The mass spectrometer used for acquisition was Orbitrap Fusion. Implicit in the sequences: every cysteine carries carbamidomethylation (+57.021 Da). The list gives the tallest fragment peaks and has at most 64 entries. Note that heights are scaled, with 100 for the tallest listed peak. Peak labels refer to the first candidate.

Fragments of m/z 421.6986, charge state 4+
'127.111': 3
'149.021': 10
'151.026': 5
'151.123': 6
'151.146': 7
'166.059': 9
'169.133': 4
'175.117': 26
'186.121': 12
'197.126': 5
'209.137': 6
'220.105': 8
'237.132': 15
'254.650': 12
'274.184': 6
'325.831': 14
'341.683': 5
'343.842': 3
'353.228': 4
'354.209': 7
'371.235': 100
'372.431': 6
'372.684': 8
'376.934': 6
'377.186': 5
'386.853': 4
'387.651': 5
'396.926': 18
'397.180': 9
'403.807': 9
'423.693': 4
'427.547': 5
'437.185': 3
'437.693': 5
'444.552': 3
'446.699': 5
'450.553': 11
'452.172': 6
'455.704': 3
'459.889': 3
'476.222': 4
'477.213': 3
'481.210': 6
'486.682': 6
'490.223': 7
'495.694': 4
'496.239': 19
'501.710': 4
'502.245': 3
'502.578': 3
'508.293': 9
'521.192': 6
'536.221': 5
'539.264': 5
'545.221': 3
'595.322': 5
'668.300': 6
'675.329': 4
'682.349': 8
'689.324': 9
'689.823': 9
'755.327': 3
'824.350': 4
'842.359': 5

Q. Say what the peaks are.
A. {"internal PV-CO": 169.133, "y1": 175.117, "y3^2": 186.121, "internal PV": 197.126, "a2": 209.137, "b2": 237.132, "y4^2": 254.650, "y2": 274.184, "y6^2": 341.683, "y3-H2O": 353.228, "y3-NH3": 354.209, "y3": 371.235, "y15^4": 396.926, "y15^4 13C": 397.180, "y13^3": 427.547, "b9^2": 437.185, "b10^2": 501.710, "y4": 508.293, "b11-H2O^2": 536.221, "b11^2": 545.221, "y5": 595.322, "y14-H3PO4^2": 675.329, "y6": 682.349, "b15^2": 755.327}

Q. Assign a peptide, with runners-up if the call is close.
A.
#1 VHS[+79.9663]GRGAGAESSHPVR | 98%